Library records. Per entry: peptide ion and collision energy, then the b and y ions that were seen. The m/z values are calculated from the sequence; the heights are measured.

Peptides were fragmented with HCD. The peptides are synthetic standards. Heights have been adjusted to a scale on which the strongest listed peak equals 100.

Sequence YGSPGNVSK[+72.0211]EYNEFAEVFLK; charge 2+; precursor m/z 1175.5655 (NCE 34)
147.113 / 80 = y1
221.092 / 39 = b2
260.197 / 65 = y2
308.124 / 17 = b3
407.265 / 100 = y3
506.334 / 69 = y4
635.376 / 41 = y5
675.310 / 25 = b7
706.413 / 41 = y6
853.482 / 36 = y7
962.458 / 15 = b9
982.524 / 16 = y8
1022.007 / 27 = y17^2+
1091.500 / 17 = b10
1096.567 / 44 = y9
1259.631 / 55 = y10
1388.673 / 69 = y11
1588.789 / 35 = y12
1675.821 / 75 = y13
1774.890 / 18 = y14

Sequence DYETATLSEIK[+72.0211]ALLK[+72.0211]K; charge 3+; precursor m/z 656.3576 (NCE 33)
147.113 / 21 = y1
279.098 / 48 = b2
347.229 / 74 = y2
408.140 / 19 = b3
422.779 / 8 = y6^2+
460.313 / 54 = y3
479.321 / 6 = y7^2+
509.188 / 9 = b4
573.397 / 48 = y4
580.225 / 6 = b5
644.434 / 100 = y5
681.273 / 8 = b6
794.357 / 4 = b7
844.550 / 80 = y6
957.634 / 27 = y7
1010.431 / 2 = b9
1086.677 / 13 = y8
1123.515 / 2 = b10
1173.709 / 40 = y9
1286.793 / 9 = y10
1387.841 / 5 = y11

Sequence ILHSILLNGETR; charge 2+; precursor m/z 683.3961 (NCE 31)
175.119 / 56 = y1
227.175 / 10 = b2
276.167 / 46 = y2
345.182 / 1 = y6^2+
364.234 / 47 = b3
451.266 / 23 = b4
545.816 / 11 = b10^2+
564.350 / 9 = b5
570.312 / 100 = y10^2+
576.274 / 20 = y5
596.340 / 2 = b11^2+
626.854 / 15 = y11^2+
677.434 / 6 = b6
689.358 / 14 = y6
802.442 / 33 = y7
915.526 / 34 = y8
961.583 / 1 = b9
1002.558 / 58 = y9
1090.625 / 4 = b10
1139.617 / 13 = y10

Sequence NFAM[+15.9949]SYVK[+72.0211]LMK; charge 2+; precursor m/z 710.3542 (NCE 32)
147.113 / 93 = y1
262.119 / 100 = b2
278.153 / 46 = y2
333.156 / 83 = b3
391.237 / 31 = y3
480.191 / 13 = b4
567.223 / 6 = b5
579.799 / 3 = y9^2+
591.353 / 39 = y4
653.333 / 5 = y10^2+
690.422 / 34 = y5
853.485 / 42 = y6
940.517 / 66 = y7
1087.553 / 41 = y8
1158.590 / 42 = y9

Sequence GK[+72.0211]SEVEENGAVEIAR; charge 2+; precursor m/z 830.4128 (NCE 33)
175.119 / 10 = y1
246.156 / 1 = y2
258.145 / 6 = b2
359.240 / 3 = y3
474.219 / 1 = b4
488.283 / 3 = y4
702.330 / 1 = b6
831.373 / 100 = b7

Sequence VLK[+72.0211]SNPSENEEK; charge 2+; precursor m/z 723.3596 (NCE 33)
147.113 / 81 = y1
213.160 / 27 = b2
276.155 / 39 = y2
413.276 / 52 = b3
500.308 / 4 = b4
519.241 / 23 = y4
585.786 / 7 = b10^2+
648.284 / 14 = y5
735.316 / 12 = y6
832.368 / 100 = y7
946.411 / 33 = y8
1033.443 / 63 = y9
1233.559 / 20 = y10

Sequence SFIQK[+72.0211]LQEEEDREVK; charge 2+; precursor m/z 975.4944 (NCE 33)
147.113 / 32 = y1
235.108 / 72 = b2
246.181 / 13 = y2
348.192 / 25 = b3
476.250 / 19 = b4
531.325 / 39 = y4
646.352 / 16 = y5
676.366 / 28 = b5
710.336 / 11 = b11^2+
737.873 / 11 = y11^2+
775.394 / 16 = y6
789.451 / 12 = b6
801.902 / 10 = y12^2+
858.444 / 14 = y13^2+
904.437 / 32 = y7
1033.480 / 41 = y8
1161.538 / 87 = y9
1274.622 / 100 = y10
1419.664 / 9 = b11
1474.738 / 66 = y11
1602.797 / 31 = y12

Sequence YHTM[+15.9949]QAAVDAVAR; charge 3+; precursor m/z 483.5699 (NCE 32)
151.068 / 1 = b2^2+
175.119 / 69 = y1
246.156 / 11 = y2
301.130 / 9 = b2
315.682 / 1 = y6^2+
339.139 / 31 = b5^2+
345.224 / 15 = y3
374.658 / 8 = b6^2+
402.177 / 6 = b3
410.176 / 5 = b7^2+
416.262 / 46 = y4
459.711 / 8 = b8^2+
524.266 / 1 = y10^2+
531.289 / 100 = y5
549.213 / 19 = b4
602.277 / 4 = b11^2+
630.357 / 55 = y6
643.320 / 4 = y12^2+
677.271 / 31 = b5
701.394 / 30 = y7
748.308 / 13 = b6
819.345 / 35 = b7
918.414 / 2 = b8

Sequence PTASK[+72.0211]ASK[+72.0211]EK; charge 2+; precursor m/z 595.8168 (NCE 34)
147.113 / 11 = y1
199.108 / 33 = b2
270.145 / 14 = b3
276.155 / 8 = y2
357.177 / 6 = b4
417.732 / 3 = y6^2+
461.248 / 5 = y7^2+
476.271 / 13 = y3
496.767 / 2 = y8^2+
547.290 / 3 = y9^2+
557.293 / 5 = b5
563.304 / 33 = y4
628.330 / 8 = b6
634.341 / 47 = y5
715.362 / 1 = b7
834.457 / 21 = y6
915.478 / 1 = b8
921.489 / 62 = y7
992.526 / 100 = y8
1044.521 / 2 = b9
1093.573 / 72 = y9

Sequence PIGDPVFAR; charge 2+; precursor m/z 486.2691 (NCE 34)
175.119 / 10 = y1
211.144 / 8 = b2
246.156 / 1 = y2
268.166 / 3 = b3
295.176 / 2 = y5^2+
383.193 / 8 = b4
393.224 / 6 = y3
480.245 / 1 = b5
492.293 / 1 = y4
589.346 / 100 = y5
704.373 / 2 = y6
761.394 / 33 = y7
874.478 / 16 = y8

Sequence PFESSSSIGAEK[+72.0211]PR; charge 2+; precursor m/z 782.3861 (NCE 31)
175.119 / 30 = y1
245.128 / 87 = b2
272.172 / 36 = y2
374.171 / 65 = b3
461.203 / 28 = b4
472.288 / 24 = y3
548.235 / 4 = b5
601.330 / 15 = y4
635.267 / 4 = b6
672.367 / 16 = y5
722.299 / 7 = b7
729.389 / 100 = y6
733.860 / 2 = y13^2+
835.383 / 2 = b8
842.473 / 39 = y7
892.405 / 1 = b9
929.505 / 35 = y8
963.442 / 1 = b10
1016.537 / 43 = y9
1103.569 / 58 = y10
1190.601 / 67 = y11
1292.600 / 2 = b12
1319.644 / 73 = y12
1466.712 / 22 = y13

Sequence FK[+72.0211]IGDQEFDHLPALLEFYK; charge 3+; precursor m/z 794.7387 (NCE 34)
147.113 / 22 = y1
310.176 / 34 = y2
348.192 / 100 = b2
457.245 / 27 = y3
461.276 / 13 = b3
490.776 / 2 = y8^2+
518.297 / 1 = b4
586.287 / 18 = y4
615.848 / 1 = y10^2+
633.324 / 2 = b5
645.293 / 3 = b10^2+
673.361 / 1 = y11^2+
699.371 / 15 = y5
746.895 / 3 = y12^2+
785.880 / 1 = b13^2+
812.455 / 7 = y6
875.446 / 6 = y14^2+
883.492 / 5 = y7
890.425 / 2 = b7
932.959 / 3 = y15^2+
961.470 / 22 = y16^2+
980.545 / 91 = y8
1018.012 / 25 = y17^2+
1093.629 / 17 = y9
1118.070 / 4 = y18^2+
1118.552 / 4 = b18^2+
1152.521 / 4 = b9
1230.688 / 11 = y10
1345.715 / 9 = y11
1402.664 / 2 = b11
1492.783 / 7 = y12
1570.754 / 1 = b13
1621.826 / 2 = y13

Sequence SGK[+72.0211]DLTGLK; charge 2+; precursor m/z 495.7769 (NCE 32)
145.061 / 16 = b2
147.113 / 48 = y1
260.197 / 13 = y2
317.218 / 21 = y3
345.177 / 40 = b3
366.182 / 1 = b7^2+
418.266 / 17 = y4
423.750 / 20 = y7^2+
452.261 / 11 = y8^2+
460.204 / 9 = b4
531.350 / 17 = y5
646.377 / 100 = y6
674.336 / 2 = b6
731.357 / 2 = b7
846.493 / 23 = y7
903.515 / 13 = y8

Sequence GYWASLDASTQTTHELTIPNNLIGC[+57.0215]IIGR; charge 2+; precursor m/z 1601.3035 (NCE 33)
175.119 / 3 = y1
221.092 / 1 = b2
232.140 / 7 = y2
345.224 / 3 = y3
407.171 / 8 = b3
458.309 / 4 = y4
478.208 / 3 = b4
565.241 / 3 = b5
618.339 / 2 = y5
675.361 / 16 = y6
678.325 / 1 = b6
788.445 / 8 = y7
793.352 / 2 = b7
864.389 / 2 = b8
901.529 / 3 = y8
910.496 / 1 = y16^2+
1015.572 / 3 = y9
1126.097 / 1 = y20^2+
1129.615 / 2 = y10
1169.613 / 1 = y21^2+
1205.131 / 4 = y22^2+
1226.667 / 100 = y11
1262.645 / 1 = y23^2+
1319.187 / 1 = y24^2+
1339.751 / 11 = y12
1362.703 / 1 = y25^2+
1398.221 / 1 = y26^2+
1440.799 / 15 = y13
1491.261 / 2 = y27^2+
1519.681 / 3 = b14
1553.883 / 15 = y14
1648.724 / 4 = b15
1682.926 / 10 = y15
1761.808 / 2 = b16
1819.985 / 6 = y16
1862.856 / 3 = b17
1921.032 / 4 = y17
1975.940 / 4 = b18